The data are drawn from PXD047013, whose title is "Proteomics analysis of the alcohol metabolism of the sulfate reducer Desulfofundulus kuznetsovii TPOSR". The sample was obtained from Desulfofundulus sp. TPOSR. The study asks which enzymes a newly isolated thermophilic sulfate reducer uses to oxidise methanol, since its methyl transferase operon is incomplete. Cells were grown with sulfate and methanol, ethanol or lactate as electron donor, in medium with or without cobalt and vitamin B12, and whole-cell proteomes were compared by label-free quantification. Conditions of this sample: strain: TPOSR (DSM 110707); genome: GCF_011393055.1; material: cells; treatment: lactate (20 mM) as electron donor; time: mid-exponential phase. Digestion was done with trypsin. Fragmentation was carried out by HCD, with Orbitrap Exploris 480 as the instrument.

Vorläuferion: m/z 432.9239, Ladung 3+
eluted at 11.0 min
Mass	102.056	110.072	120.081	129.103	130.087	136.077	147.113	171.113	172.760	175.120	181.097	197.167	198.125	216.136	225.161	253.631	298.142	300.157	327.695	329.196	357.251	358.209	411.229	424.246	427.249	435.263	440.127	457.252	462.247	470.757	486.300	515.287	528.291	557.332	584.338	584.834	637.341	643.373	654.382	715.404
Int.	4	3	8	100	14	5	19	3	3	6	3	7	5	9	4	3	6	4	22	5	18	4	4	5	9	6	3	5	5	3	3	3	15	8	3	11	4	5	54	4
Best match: KLADSKPAEPLK (very strong)
PTMs: none; Chemical formula: C58H101N15O18; Calculated monoisotopic mass: 1295.7449 Da; Precursor mass error: +3.8 ppm; Intensity explained: 82%; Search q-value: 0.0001; Source protein: Serine acetyltransferase (SAMN02745219_01609, A0A1M6G3C2); Observed mass: 1295.750 Da; Stretches of unproven order: A3-D4, P10-L11
Assignments:
  147.11 y1
  357.25 y3
  486.30 y4
  557.33 y5
  654.38 y6
  327.70 y6^2
  435.26 y8^2
  528.29 y10^2
  584.83 y11^2
  515.29 b5
  643.37 b6
  470.76 b9^2
  129.10 y1-H2O
  130.09 y1-NH3
  225.16 b2-NH3
  411.23 b4-NH3
  462.25 b9-NH3^2
  427.25 precursor-NH3^3
  198.13 int SK-H2O
  216.14 int SK
  298.14 int PAE
  300.16 int LAD
  102.06 immonium E